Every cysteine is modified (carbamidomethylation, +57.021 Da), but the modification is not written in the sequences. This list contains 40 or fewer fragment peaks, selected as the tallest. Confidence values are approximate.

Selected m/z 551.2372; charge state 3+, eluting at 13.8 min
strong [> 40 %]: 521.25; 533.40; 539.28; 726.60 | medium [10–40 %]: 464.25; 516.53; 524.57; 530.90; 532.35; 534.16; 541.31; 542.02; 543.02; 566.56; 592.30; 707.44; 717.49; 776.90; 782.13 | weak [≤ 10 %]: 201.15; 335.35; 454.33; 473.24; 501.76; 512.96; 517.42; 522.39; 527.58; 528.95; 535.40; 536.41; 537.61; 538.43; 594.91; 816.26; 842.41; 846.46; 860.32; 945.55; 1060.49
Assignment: VTSERGDAEDAGECR (confident, 99%)
Modified residues: only the fixed ones | Calculated mass: 1650.6904 Da | Matched intensity: 48% | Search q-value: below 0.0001 | Neutral mass: 1650.690 Da | Residues whose order the peaks leave open: S3-D7, A8-E9, C14-R15
Fragment ions: {"201.15": "b2", "335.35": "y2", "454.33": "y8²⁺", "464.25": "y3", "473.24": "b9²⁺", "521.25": "y4", "522.39": "y4+i", "530.90": "b10²⁺", "566.56": "b11²⁺", "592.30": "y5", "594.91": "b12²⁺", "707.44": "y6", "717.49": "y13-H2O²⁺", "726.60": "y13²⁺", "776.90": "y14²⁺", "945.55": "b9", "1060.49": "b10"}

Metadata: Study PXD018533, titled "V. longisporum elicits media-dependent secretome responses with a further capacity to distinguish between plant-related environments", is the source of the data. The sample derives from Verticillium longisporum. The study compares the secreted proteins (exoproteome) of the vascular plant pathogen Verticillium longisporum grown in different media, including non-plant media, pectin-rich simulated xylem medium and xylem sap extracted from Brassica napus. Pre-grown mycelium was shifted into each medium for four days, and supernatant proteins were analysed by gel-based label-free LC-MS/MS. Recorded for this sample: strain: Vl43; material: culture supernatant (exoproteome); medium: simulated xylem medium; time: 4 days in test medium after 4 days pre-culture. The enzyme used for digestion was trypsin. The instrument in this experiment was LTQ Orbitrap Velos; ions were fragmented by CID. Fragments were measured at unit resolution, so match them within 0.5 m/z.